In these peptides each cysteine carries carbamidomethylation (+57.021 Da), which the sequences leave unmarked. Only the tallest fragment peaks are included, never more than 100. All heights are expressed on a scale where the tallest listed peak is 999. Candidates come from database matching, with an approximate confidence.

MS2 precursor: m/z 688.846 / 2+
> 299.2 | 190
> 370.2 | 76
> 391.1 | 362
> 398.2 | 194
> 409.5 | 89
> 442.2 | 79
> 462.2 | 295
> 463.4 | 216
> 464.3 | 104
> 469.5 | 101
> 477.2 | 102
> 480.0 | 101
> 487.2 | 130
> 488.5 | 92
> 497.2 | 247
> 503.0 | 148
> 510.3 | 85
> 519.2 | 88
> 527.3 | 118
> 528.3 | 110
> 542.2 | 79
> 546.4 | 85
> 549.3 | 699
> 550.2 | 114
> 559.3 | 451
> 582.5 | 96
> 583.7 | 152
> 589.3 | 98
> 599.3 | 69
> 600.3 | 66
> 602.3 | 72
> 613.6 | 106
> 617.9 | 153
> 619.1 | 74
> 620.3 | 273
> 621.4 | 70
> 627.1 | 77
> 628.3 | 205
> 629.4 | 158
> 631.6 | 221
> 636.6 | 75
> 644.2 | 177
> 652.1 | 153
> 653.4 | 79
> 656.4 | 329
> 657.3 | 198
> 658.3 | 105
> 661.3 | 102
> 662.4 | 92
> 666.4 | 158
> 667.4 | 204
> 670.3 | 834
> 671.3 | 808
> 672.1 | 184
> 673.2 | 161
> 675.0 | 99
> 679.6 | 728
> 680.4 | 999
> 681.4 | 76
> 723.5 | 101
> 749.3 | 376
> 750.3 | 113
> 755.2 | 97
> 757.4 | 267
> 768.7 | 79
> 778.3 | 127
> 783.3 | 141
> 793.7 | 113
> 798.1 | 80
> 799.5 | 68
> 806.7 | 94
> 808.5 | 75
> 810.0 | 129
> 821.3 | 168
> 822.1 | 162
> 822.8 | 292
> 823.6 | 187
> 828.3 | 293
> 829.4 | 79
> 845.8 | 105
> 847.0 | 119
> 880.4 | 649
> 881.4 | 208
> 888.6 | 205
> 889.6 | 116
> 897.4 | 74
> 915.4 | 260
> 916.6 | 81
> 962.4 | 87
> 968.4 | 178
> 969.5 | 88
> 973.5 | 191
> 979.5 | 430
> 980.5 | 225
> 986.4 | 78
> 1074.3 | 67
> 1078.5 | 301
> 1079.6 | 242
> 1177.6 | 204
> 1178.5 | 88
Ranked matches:
  AQVVVMEASASER (99%)
PTMs: none; Monoisotopic mass: 1375.6766 Da; Bonds covered: 10 of 12; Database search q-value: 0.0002; Protein match: Uncharacterized protein (CHLRE_12g522000v5, A0A2K3D457); Position in protein: 1031-1043
Assignments: b3 at 299.2, a4 at 370.2, y3 at 391.1, b4 at 398.2, y4 at 462.2, b5 at 497.2, y5 at 549.3, y5 M+1 at 550.2, y11^2 at 589.3, y6-H2O at 602.3, y6 at 620.3, y6 M+1 at 621.4, b6 at 628.3, y12^2 at 653.4, p-H2O^2 at 679.6, y7 at 749.3, y7 M+1 at 750.3, b7 at 757.4, b8 at 828.3, b8 M+1 at 829.4, y8 at 880.4, y8 M+1 at 881.4, b9-H2O at 897.4, b9 at 915.4, b9 M+1 at 916.6, y9-NH3 at 962.4, b10-H2O at 968.4, b10-H2O M+1 at 969.5, y9 at 979.5, y9 M+1 at 980.5, b10 at 986.4, y10 at 1078.5, y10 M+1 at 1079.6, y11 at 1177.6, y11 M+1 at 1178.5

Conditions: This one is from Chlamydomonas reinhardtii. Sample conditions: run type: fraction series; strain: UTEX 2337 (cell wall-less); material: whole cells; extract: nuclear extract (CelLytic PN kit); method: size exclusion fractionation (BioSep-SEC-s4000), Orbitrap Fusion; fraction: 14. For digestion, trypsin was used. Fragments were measured at unit resolution, so match them within 0.5 m/z.